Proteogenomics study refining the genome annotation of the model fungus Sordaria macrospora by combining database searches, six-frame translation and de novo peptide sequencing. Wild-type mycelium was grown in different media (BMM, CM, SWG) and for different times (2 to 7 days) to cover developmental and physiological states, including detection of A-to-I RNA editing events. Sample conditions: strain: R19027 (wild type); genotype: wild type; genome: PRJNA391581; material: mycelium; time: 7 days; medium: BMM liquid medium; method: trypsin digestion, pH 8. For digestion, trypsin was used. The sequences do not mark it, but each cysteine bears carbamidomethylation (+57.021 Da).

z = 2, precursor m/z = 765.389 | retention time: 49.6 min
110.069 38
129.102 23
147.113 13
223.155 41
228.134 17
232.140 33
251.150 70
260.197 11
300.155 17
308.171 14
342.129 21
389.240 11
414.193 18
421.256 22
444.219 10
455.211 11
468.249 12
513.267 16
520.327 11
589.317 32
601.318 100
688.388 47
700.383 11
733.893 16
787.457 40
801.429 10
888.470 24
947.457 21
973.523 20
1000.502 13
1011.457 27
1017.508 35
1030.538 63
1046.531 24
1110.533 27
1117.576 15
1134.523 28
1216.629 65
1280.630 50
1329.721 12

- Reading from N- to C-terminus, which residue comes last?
  Residue: lysine (K).

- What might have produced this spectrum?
  1) ADLNVESTVPEDLK [confident, 98%]

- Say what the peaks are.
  {"y1+ +K": 147.113, "y2+ +L": 260.197, "y5+ +PED": 601.318, "y6+ +V": 700.383, "y7+ +T": 801.429, "y8+ +S": 888.470, "y9+ +E": 1017.508, "b3+ +ADL": 300.155, "b5+ +NV": 513.267, "y1-H2O+": 129.102, "int PED": 342.129, "int PEDL": 455.211}

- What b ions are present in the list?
  b3 and b5.